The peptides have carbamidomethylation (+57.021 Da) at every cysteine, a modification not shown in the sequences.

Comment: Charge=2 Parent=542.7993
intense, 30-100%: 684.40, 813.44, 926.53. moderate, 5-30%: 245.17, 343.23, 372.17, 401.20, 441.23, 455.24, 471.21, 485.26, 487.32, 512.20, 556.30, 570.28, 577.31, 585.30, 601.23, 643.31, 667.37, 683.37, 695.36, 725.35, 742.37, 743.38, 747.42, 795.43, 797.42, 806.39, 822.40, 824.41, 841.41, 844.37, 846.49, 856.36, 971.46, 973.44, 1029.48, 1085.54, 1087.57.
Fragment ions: y3 +VPK at 343.23; y6 +NQV at 684.40; y7 +E at 813.44; y8 +L at 926.53; b4 at 401.20; b6 +NQ at 643.31; b7 +V at 742.37; y6-NH3 at 667.37; y7-H2O at 795.43; b7-NH3 at 725.35; b8-NH3 at 824.41; int. ENQV at 471.21
Proposed peptide: SALENQVVPK
Conf.: near certain
Alternatives: none
Modified residues: none
Elemental formula: C47H81N13O16
Precursor mass error: -7.7 ppm
Explained intensity: 52%
Cleavages seen: 5 of 9

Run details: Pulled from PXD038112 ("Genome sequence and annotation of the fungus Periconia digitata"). The analysed material came from Periconia digitata. Sample details: strain: Y3 (CNCM I-4278); material: mycelium. Proteolysis: trypsin. Instrument used: timsTOF Pro.